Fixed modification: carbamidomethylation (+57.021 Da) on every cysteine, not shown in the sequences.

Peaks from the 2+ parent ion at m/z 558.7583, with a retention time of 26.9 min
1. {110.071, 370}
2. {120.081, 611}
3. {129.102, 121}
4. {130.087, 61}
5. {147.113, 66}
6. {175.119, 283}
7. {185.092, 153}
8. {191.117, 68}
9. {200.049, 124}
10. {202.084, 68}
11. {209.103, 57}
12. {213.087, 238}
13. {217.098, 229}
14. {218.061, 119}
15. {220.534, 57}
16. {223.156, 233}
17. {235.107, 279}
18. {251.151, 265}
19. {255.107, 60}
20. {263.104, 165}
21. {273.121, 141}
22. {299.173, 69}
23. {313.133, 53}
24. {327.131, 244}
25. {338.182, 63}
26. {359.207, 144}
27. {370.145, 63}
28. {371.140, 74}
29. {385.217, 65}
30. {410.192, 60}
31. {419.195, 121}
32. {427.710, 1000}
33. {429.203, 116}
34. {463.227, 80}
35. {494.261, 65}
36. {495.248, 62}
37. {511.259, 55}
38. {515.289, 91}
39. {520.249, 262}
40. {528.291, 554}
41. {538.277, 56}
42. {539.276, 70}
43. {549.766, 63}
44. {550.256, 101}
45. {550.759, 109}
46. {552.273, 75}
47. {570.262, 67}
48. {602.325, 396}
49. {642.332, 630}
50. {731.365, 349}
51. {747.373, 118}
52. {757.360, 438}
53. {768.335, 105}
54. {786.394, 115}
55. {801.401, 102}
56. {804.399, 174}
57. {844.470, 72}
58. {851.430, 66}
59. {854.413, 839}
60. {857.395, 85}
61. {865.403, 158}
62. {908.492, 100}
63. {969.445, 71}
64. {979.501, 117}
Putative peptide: FDPDNPQQR (high, 99%)
PTMs: none | Intensity explained: 49% | Species: Homo sapiens
Peak identities: Imm-F (120.081); y1+ (175.119); internal-DP-CO (185.092); internal-DP (213.087); a2+ (235.107); b2+ (263.104); internal-PDN (327.131); y7-NH3++ (419.195); y7++ (427.710); y4-NH3+ (511.259); y4+ (528.291); y5+ (642.332); y6+ (757.360); y7+ (854.413); y8+ (969.445)

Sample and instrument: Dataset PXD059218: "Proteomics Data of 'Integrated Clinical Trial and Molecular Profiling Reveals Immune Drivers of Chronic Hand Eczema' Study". This one is from Homo sapiens. Experimental condition: material: skin. The digesting enzyme was trypsin. Mass spectrometer: Orbitrap Exploris 480. Fragmentation method: HCD.